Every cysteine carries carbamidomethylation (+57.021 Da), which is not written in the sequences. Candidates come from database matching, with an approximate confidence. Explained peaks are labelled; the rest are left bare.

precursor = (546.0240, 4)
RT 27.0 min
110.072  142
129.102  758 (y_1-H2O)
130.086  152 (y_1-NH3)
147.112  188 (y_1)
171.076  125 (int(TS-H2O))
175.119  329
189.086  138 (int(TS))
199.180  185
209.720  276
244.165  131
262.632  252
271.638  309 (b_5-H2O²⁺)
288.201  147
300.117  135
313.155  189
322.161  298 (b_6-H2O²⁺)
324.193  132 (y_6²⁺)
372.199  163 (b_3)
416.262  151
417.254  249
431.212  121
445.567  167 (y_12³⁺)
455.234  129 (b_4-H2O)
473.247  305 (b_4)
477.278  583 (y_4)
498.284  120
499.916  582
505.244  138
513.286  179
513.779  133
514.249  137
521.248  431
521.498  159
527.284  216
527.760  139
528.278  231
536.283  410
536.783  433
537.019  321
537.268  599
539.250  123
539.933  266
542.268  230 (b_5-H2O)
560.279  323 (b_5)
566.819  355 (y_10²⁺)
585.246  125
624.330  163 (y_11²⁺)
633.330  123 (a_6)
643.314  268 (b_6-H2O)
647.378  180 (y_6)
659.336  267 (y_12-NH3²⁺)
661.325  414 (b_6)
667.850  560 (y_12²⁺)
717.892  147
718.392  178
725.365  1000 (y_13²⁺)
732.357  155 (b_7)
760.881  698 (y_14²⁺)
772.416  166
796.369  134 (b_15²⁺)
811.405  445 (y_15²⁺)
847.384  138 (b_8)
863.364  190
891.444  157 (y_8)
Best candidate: RSQTSTADSDLKEDGISSRK
Assignment confidence: confident
Mods: none; Precursor mass error: -0.0 ppm; Matched intensity: 54%; Backbone bonds with an ion: 13 of 19; Source protein: MAP/microtubule affinity-regulating kinase 3 (MARK3, P27448); Species: Homo sapiens; Order taken from the database: R1-Q3, L11-K12, E13-D14, S17-R19

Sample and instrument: The sample was prepared from Homo sapiens. Enzymatic digestion was performed using trypsin. Fragmentation: HCD.